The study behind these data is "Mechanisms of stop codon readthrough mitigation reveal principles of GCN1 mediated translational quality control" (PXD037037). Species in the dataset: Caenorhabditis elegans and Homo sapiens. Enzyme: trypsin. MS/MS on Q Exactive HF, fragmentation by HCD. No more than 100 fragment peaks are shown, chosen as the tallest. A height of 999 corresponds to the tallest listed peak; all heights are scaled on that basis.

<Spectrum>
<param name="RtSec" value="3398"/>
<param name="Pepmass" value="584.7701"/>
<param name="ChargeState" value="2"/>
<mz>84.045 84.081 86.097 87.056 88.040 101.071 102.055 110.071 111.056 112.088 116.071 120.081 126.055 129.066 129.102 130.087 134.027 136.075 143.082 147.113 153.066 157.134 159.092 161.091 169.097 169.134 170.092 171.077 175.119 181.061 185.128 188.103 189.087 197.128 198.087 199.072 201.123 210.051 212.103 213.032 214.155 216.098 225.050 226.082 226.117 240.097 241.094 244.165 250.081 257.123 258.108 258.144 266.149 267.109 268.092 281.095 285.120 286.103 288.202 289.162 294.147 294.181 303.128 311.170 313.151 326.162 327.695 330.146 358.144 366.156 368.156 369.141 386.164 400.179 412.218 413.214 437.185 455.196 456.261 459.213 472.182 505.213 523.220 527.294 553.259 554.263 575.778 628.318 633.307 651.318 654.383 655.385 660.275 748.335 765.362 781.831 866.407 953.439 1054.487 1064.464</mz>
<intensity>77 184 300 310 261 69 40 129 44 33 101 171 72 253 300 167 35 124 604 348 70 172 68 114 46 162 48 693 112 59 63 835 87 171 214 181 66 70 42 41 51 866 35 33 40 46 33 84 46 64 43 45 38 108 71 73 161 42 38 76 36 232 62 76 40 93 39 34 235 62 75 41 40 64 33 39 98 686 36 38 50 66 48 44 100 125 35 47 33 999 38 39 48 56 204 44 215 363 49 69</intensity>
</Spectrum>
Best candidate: no reliable match